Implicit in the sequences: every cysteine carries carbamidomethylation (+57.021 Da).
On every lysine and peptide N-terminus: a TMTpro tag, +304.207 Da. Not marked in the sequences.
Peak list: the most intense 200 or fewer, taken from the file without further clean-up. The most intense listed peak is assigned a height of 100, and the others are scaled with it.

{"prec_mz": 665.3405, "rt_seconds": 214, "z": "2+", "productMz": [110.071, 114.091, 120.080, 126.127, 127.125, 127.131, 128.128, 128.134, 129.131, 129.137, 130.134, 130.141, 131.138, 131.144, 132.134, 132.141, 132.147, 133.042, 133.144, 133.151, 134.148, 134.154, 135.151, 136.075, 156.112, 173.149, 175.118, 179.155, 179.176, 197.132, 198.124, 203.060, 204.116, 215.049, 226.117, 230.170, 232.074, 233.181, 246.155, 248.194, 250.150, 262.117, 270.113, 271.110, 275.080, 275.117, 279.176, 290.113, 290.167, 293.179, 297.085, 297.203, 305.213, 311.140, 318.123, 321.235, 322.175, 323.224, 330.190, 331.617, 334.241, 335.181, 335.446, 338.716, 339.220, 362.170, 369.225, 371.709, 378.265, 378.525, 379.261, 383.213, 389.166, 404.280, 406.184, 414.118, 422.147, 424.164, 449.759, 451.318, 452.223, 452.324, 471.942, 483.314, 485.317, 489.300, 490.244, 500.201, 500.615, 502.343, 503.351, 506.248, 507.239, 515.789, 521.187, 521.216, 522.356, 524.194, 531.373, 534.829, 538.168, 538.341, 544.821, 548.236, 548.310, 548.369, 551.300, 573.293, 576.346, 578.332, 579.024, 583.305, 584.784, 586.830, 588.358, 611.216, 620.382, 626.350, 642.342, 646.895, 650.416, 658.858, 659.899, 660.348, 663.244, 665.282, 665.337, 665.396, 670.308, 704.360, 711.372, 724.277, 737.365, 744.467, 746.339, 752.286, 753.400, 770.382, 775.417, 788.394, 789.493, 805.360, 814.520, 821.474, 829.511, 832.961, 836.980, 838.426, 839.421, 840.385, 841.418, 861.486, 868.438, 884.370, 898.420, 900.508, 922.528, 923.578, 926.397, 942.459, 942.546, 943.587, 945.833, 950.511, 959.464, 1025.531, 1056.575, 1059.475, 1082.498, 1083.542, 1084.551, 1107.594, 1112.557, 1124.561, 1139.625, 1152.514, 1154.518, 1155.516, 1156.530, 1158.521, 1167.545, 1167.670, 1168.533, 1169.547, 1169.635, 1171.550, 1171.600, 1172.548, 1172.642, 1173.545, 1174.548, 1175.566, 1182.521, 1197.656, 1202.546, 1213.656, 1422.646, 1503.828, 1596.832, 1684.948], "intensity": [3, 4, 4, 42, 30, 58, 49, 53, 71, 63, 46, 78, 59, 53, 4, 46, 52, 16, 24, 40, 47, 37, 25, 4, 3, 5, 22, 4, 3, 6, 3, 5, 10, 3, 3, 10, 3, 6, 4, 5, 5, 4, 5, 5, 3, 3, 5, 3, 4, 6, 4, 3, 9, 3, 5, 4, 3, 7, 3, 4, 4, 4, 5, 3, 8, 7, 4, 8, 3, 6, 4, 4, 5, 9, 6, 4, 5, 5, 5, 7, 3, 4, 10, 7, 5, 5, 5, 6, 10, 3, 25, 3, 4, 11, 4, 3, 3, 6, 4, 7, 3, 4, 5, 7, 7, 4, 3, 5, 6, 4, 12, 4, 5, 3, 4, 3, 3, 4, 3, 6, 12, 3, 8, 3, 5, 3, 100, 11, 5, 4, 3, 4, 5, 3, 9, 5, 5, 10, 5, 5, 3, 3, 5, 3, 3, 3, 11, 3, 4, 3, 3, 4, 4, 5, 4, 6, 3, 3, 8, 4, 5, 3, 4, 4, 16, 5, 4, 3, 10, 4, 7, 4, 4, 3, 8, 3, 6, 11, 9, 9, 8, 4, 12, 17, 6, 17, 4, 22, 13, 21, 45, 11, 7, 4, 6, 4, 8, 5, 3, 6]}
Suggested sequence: VVFNCACR, probable
PTMs: only the fixed ones
Molecular formula: C50[13C]7H93N15[15N]2O15S2
Precursor error: +0.8 ppm
Matched intensity: 53%
Bond coverage: 5 of 7
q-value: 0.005
Protein: Signal-induced proliferation-associated protein 1 (SIPA1, Q96FS4)
Species: Homo sapiens
Annotated peaks: 665.337 prec^2+, 130.141 tag reporter, 129.131 tag reporter, 129.137 tag reporter, 131.138 tag reporter, 127.131 tag reporter, 131.144 tag reporter, 128.134 tag reporter, 132.147 tag reporter, 128.128 tag reporter, 134.148 tag reporter, 132.141 tag reporter, 130.134 tag reporter, 126.127 tag reporter, 133.151 tag reporter, 134.154 tag reporter, 127.125 tag reporter, 503.351 b(2), 135.151 tag reporter, 133.144 tag reporter, 175.118 y(1), 133.042 imm. C(cam), 650.416 b(3), 305.213 cleaved tag, 404.280 b(1), 926.397 y(7), 406.184 y(3), 318.123 y(2)-17, 120.080 imm. F, 132.134 tag reporter

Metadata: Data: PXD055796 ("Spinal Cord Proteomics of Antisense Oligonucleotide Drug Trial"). Origin (species): Homo sapiens. Conditions of this sample: run type: fraction series; material: spinal cord tissue; extract: high-pH reversed-phase peptide fraction; fraction: 05. The protease used was trypsin. The mass spectrometer used was Orbitrap Astral, with HCD as the fragmentation method.